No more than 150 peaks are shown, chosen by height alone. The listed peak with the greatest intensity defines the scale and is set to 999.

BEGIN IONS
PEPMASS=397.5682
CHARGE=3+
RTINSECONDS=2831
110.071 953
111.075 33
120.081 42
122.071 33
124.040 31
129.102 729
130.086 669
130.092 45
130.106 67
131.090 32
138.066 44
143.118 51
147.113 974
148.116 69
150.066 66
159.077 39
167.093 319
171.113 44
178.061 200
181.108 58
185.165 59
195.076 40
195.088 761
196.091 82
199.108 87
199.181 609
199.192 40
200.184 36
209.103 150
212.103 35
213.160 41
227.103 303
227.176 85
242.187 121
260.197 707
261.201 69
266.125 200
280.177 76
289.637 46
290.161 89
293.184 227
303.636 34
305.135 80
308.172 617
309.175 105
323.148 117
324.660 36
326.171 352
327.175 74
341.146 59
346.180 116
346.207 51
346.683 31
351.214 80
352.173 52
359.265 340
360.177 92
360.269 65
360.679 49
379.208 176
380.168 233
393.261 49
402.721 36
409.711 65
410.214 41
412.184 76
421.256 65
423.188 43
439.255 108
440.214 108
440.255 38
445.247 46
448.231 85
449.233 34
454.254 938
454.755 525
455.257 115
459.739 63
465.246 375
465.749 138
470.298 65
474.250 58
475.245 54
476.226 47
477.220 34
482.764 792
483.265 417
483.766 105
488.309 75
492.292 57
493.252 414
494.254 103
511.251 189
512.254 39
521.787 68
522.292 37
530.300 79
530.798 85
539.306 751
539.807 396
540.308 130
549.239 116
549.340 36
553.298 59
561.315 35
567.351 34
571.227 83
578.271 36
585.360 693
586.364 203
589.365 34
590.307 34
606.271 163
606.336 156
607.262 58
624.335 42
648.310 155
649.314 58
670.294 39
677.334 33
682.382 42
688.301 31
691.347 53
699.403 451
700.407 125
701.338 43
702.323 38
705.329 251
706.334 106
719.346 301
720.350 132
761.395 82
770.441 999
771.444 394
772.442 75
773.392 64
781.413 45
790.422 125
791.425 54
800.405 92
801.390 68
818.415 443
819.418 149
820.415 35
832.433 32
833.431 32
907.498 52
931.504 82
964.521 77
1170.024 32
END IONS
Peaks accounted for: 147.113 (y1), 260.197 (y2), 359.265 (y3), 488.309 (y4), 585.360 (y5), 293.184 (y5^2+), 699.403 (y6), 770.441 (y7), 907.498 (y8), 454.254 (y8^2+), 964.521 (y9), 482.764 (y9^2+), 539.306 (y10^2+), 227.176 (b2), 421.256 (b4), 492.292 (b5), 606.336 (b6), 832.433 (b8), 931.504 (b9), 129.102 (y1-H2O), 130.086 (y1-NH3), 242.187 (y2-H2O), 470.298 (y4-H2O), 567.351 (y5-H2O), 682.382 (y6-NH3), 445.247 (y8-H2O^2+), 474.250 (y9-NH3^2+), 530.300 (y10-H2O^2+), 530.798 (y10-NH3^2+), 199.181 (a2), 393.261 (a4), 143.118 (internal LG-CO), 167.093 (internal GH-CO), 171.113 (internal LG), 181.108 (internal HA-CO), 185.165 (internal VL-CO), 195.088 (internal GH), 199.108 (internal PE-CO), 209.103 (internal HA), 212.103 (internal NP), 213.160 (internal VL), 227.103 (internal PE), 266.125 (internal GHA), 308.172 (internal LGH), 323.148 (internal HAN), 326.171 (internal PEV), 341.146 (internal NPE), 379.208 (internal LGHA), 380.168 (internal GHAN), 412.184 (internal ANPE), 439.255 (internal PEVL), 440.214 (internal NPEV), 110.071 (immonium H), 111.075 (immonium H 13C), 130.106 (y1-H2O 13C), 131.090 (y1-NH3 13C), 148.116 (y1 13C), 196.091 (internal GH 13C), 200.184 (a2 13C), 261.201 (y2 13C), 309.175 (internal LGH 13C), 327.175 (internal PEV 13C), 360.269 (y3 13C), 440.255 (internal PEVL 13C), 454.755 (y8^2+ 13C), 455.257 (y8^2+ 13C2), 483.265 (y9^2+ 13C), 483.766 (y9^2+ 13C2), 539.807 (y10^2+ 13C), 540.308 (y10^2+ 13C2), 586.364 (y5 13C), 700.407 (y6 13C), 771.444 (y7 13C), 772.442 (y7 13C2), 833.431 (b8 13C)
Possible identities:
  ILGHANPEVLK [very strong]
Modifications: none | Chemical formula: C54H91N15O15 | Calculated monoisotopic mass: 1189.6819 Da | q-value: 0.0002 | Protein: Glutamate-1-semialdehyde 2,1-aminomutase (hemL, A0A857DP79) | Location: 62-72 | Observed mass: 1189.683 Da | Order not fixed by the main ion series: none

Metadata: The sample was obtained from Dehalobacter restrictus. Proteins were digested with trypsin. Measured on Orbitrap Exploris 480 (HCD).